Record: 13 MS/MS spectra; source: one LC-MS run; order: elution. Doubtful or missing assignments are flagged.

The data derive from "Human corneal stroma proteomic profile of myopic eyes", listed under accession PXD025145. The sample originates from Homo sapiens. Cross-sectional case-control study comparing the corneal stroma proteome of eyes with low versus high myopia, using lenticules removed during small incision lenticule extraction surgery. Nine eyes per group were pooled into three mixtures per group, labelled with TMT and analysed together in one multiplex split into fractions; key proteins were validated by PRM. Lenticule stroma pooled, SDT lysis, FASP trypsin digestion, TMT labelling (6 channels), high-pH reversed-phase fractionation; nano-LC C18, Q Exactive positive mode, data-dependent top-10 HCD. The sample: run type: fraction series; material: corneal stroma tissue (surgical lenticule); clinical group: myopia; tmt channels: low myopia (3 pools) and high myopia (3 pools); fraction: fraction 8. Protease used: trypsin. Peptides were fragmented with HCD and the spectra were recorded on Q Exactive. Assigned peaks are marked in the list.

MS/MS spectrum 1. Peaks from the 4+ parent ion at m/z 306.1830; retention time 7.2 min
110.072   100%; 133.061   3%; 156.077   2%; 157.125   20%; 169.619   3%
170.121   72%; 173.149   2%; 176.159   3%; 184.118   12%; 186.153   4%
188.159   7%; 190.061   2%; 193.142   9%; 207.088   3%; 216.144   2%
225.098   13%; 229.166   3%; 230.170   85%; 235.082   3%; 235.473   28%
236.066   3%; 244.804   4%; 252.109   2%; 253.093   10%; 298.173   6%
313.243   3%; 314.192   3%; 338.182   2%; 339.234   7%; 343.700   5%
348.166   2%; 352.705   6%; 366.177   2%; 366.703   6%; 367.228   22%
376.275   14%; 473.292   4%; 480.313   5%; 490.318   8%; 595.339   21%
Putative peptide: none found

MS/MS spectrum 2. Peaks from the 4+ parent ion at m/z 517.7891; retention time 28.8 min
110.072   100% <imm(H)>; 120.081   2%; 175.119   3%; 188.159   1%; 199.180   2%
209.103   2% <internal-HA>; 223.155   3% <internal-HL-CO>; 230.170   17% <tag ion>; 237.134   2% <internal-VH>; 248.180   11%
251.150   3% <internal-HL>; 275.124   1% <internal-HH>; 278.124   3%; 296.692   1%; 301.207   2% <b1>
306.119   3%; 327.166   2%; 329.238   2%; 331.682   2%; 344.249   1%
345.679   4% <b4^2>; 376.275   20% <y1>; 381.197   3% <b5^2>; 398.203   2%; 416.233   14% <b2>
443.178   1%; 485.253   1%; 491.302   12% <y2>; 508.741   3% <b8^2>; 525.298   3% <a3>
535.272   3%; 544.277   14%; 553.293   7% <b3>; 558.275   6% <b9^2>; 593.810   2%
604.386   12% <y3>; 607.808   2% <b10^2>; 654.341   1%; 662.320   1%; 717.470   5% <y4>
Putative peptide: (tmt)-ADHHATN(-nh3)GVVHLIDK(tmt)
P(correct): 70%

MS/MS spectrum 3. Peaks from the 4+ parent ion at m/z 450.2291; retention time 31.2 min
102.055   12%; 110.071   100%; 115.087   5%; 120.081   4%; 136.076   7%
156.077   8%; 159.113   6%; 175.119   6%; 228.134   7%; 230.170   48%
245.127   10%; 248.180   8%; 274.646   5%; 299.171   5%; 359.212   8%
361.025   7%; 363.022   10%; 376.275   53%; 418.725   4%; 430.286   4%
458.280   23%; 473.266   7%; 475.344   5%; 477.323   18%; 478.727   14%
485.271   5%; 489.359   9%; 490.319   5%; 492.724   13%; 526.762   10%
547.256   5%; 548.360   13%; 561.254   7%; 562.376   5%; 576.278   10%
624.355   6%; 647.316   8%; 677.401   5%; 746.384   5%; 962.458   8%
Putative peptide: none found

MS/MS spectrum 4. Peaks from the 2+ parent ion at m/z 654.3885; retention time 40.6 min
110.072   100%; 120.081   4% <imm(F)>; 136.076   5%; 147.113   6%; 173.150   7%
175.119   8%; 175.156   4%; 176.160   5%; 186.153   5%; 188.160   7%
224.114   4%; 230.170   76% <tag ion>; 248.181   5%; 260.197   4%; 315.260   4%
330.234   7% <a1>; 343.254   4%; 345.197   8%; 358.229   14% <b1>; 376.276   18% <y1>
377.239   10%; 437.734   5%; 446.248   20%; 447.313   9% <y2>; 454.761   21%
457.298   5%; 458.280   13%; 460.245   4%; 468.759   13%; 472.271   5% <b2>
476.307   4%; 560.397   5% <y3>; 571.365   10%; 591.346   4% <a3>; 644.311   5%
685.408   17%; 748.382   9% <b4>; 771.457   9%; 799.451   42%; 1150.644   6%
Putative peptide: (tmt)-QNFEIAK(tmt)
P(correct): 80%

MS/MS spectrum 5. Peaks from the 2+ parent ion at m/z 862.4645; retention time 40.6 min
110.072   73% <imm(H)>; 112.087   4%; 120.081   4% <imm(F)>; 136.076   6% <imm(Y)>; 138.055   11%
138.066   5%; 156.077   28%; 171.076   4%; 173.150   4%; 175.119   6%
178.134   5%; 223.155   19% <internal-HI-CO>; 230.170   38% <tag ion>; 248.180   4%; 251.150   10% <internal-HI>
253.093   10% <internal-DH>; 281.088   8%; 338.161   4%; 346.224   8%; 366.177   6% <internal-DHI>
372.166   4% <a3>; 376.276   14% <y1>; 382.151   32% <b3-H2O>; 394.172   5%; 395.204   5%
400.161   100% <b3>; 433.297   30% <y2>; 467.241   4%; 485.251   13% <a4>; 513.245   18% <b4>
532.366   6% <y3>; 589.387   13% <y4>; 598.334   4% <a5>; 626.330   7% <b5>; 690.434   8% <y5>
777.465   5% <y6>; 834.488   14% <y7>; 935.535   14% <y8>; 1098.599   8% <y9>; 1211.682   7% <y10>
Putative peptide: FDHILYTGSTGVGK(tmt)
P(correct): 99%
Error: +0.0 ppm
Share of listed intensity explained: 82%
Protein's organism: Homo sapiens

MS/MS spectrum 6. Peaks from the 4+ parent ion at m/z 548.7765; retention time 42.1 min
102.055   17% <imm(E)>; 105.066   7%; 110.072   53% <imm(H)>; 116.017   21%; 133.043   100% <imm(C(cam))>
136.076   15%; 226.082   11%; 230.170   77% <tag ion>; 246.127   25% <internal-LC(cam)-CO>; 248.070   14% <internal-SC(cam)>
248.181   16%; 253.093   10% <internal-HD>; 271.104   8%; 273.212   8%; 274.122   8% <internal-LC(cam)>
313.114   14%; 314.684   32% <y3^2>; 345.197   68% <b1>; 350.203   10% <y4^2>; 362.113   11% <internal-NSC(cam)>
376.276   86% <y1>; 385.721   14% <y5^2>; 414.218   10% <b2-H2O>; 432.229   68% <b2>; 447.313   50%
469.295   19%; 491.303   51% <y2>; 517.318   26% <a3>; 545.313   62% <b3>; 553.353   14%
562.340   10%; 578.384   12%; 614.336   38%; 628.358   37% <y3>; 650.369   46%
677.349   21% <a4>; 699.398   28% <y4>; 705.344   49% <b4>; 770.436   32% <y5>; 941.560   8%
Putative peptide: (tmt)-N(deam)SLC(cam)IENSC(cam)IAAHDK(tmt) with an M+1 precursor
P(correct): 80%
Competing matches: (tmt)-N(deam)SLC(cam)IEN(deam)SC(cam)IAAHDK(tmt) - 10%
A deamidated peptide is hard to tell from a heavier isotope of the unmodified one.
Protein's organism: Homo sapiens

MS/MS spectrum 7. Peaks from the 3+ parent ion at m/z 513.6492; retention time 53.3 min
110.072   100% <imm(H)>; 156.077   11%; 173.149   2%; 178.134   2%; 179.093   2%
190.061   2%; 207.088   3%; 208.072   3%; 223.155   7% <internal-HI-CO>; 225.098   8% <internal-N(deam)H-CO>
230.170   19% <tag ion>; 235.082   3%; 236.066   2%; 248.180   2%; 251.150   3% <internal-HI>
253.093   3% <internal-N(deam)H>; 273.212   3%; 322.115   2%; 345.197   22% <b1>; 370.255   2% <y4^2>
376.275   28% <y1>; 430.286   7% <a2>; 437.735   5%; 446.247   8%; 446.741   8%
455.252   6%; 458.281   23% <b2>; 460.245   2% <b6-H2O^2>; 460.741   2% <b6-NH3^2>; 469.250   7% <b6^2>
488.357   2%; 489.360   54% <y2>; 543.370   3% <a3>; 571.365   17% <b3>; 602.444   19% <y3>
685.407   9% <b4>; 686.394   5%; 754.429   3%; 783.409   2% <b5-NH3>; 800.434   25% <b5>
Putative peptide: (tmt)-DLLNN(deam)HILK(tmt)
P(correct): 60%
Competing matches: (tmt)-DLLN(deam)NHILK(tmt) - 35%
Localization is not certain.
Protein's organism: Homo sapiens

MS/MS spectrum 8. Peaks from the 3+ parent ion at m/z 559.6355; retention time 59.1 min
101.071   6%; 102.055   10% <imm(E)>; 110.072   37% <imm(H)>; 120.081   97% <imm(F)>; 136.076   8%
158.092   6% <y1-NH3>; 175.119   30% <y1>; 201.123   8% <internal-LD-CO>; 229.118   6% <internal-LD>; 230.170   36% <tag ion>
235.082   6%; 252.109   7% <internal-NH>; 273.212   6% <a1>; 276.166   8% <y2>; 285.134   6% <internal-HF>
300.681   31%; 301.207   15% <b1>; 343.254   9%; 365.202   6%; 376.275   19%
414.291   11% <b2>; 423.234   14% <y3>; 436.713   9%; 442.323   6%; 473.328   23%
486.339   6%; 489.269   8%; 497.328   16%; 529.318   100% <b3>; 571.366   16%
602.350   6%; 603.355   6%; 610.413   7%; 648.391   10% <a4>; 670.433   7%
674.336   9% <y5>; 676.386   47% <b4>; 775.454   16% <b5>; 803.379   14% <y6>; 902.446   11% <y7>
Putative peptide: (tmt)-ALDFVVENHFTR
P(correct): 99%
Error: -2.3 ppm
Share of listed intensity explained: 72%
Protein's organism: Homo sapiens

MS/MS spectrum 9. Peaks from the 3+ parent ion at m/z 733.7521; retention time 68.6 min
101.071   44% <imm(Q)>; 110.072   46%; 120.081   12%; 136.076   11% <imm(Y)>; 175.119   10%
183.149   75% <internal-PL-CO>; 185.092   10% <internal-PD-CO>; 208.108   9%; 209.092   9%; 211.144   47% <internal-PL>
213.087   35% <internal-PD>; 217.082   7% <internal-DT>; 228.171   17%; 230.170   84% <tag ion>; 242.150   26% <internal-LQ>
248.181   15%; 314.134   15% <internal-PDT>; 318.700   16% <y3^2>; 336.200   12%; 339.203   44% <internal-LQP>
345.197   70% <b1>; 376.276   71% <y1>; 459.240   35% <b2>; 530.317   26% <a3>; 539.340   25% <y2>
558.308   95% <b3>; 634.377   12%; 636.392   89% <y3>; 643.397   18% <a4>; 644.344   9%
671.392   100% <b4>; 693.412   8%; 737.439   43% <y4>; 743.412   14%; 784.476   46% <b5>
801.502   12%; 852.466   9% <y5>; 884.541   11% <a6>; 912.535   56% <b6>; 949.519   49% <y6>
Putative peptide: (tmt)-N(deam)NVILQPLQPDTPYK(tmt)
P(correct): 90%
Competing matches: (tmt)-NN(deam)VILQPLQPDTPYK(tmt) - 5%
Localization is not certain.
Error: -0.4 ppm
Share of listed intensity explained: 86%
Protein's organism: Homo sapiens

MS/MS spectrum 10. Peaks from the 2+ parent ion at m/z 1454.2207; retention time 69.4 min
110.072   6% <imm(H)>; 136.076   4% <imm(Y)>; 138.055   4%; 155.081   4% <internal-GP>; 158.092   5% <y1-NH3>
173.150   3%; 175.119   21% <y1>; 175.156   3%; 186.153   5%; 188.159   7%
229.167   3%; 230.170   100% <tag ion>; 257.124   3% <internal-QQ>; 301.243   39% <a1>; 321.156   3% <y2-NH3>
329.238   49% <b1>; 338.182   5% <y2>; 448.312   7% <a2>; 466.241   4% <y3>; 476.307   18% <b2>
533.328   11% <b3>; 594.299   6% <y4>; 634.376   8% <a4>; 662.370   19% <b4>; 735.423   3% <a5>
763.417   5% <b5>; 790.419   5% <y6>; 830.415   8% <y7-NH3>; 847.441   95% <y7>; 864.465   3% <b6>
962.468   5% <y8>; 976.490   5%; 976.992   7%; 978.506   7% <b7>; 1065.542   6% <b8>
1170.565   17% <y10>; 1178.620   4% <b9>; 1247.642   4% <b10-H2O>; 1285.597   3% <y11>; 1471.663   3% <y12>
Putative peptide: (tmt)-VFGETTNSLSVAWDHADGPVQQYR with an M+1 precursor
P(correct): 99%
Share of listed intensity explained: 93%
Protein's organism: Homo sapiens

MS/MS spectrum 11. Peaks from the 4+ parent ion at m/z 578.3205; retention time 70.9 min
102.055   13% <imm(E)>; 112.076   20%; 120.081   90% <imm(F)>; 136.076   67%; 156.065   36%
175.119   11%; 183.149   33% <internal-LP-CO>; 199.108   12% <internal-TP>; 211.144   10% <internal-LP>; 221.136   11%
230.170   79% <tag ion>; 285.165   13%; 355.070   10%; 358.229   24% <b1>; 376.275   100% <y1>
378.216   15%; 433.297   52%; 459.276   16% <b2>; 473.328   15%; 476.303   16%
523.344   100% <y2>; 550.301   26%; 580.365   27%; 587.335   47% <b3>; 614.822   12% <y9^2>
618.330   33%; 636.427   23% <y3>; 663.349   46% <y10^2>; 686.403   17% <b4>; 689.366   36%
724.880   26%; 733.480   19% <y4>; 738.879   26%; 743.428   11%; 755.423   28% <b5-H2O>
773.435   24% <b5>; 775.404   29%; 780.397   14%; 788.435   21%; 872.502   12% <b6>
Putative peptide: (tmt)-QTQVSVLPEGGETPLFK(tmt) with a sodium ion in place of a proton (+21.982 Da) (unlocalised)
P(correct): 90%

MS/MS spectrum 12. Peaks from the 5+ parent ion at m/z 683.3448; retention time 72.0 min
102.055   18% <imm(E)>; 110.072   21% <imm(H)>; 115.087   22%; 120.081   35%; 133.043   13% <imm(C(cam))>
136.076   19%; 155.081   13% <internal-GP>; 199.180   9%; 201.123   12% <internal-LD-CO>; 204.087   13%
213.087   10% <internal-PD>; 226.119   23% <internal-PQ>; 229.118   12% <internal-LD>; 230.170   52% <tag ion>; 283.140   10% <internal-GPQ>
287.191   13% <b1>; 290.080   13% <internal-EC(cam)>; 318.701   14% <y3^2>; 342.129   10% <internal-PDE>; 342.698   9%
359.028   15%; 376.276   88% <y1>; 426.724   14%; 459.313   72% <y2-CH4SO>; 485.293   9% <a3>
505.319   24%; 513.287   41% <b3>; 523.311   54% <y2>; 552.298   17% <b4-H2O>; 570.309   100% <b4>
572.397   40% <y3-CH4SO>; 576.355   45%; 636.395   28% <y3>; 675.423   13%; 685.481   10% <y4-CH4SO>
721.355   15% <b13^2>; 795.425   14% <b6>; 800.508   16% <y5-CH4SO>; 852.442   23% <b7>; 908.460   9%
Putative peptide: (tmt)-GPEGPQGPP(ox)GHQGPPGPDEC(cam)EILDIIM(ox)K(tmt)
P(correct): 35%

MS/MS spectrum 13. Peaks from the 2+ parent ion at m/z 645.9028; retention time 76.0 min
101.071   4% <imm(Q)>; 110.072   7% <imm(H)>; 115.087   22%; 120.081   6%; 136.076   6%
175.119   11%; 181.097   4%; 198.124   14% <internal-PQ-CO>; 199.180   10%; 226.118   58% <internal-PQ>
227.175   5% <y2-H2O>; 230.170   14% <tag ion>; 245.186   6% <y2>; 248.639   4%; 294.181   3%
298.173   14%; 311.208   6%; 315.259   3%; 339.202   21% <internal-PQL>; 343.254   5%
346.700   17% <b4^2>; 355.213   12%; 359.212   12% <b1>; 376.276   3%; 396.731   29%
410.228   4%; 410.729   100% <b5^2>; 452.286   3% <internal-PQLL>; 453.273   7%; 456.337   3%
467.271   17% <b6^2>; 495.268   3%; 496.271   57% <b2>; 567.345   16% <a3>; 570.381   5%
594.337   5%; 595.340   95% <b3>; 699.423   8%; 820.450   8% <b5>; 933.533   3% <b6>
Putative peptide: (tmt)-EHVPQLLLL
P(correct): 99%
Error: +0.0 ppm
Share of listed intensity explained: 73%
Protein's organism: Homo sapiens